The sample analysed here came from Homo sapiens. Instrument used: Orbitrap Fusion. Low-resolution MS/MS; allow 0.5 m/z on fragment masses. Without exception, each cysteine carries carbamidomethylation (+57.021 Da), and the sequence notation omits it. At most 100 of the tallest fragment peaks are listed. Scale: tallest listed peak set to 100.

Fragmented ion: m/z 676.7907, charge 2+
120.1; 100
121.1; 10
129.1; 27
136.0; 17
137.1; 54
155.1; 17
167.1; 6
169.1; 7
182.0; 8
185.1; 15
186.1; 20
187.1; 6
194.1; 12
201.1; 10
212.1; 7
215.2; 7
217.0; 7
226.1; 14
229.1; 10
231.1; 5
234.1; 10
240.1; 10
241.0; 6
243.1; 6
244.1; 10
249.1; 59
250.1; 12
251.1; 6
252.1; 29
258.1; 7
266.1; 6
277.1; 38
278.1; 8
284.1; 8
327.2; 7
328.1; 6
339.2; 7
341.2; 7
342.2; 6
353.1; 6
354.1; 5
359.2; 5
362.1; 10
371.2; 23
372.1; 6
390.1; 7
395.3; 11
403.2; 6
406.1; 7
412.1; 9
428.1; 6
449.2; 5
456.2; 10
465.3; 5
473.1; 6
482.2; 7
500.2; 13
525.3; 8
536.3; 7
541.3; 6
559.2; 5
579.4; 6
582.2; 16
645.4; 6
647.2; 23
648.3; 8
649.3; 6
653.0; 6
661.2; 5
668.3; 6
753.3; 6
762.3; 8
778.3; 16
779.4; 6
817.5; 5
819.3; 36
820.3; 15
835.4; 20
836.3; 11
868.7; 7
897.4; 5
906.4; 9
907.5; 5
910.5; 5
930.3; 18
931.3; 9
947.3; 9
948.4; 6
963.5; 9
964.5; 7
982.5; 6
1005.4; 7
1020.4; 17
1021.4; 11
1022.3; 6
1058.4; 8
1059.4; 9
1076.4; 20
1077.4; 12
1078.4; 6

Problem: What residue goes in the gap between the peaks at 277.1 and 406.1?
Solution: The interval measures 129.0 and matches glutamate (E), residue mass 129.0.

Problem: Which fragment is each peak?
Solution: 155.1 y1 +K(+8), 284.1 y2 +E, 371.2 y3 +S, 500.2 y4 +E, 647.2 y5 +F, 762.3 y6 +D, 819.3 y7 +G, 947.3 y8 +Q, 1076.4 y9 +E, 277.1 b2 +FE, 406.1 b3 +E, 137.1 y1-H2O, 266.1 y2-H2O, 353.1 y3-H2O, 482.2 y4-H2O, 930.3 y8-NH3, 1058.4 y9-H2O, 1059.4 y9-NH3, 249.1 a2, 372.1 y3 13C, 648.3 y5 13C, 820.3 y7 13C, 931.3 y8-NH3 13C, 948.4 y8 13C, 1077.4 y9 13C

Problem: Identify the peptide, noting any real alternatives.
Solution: FEEQGDFESEK(+8) (0.99)

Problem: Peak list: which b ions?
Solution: b2 and b3.

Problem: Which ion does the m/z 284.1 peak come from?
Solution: m/z 284.1 is due to y2, that is, the last 2 residues (EK), charge 1+.

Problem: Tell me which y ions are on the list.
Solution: y1, y2, y3, y4, y5, y6, y7, y8 and y9.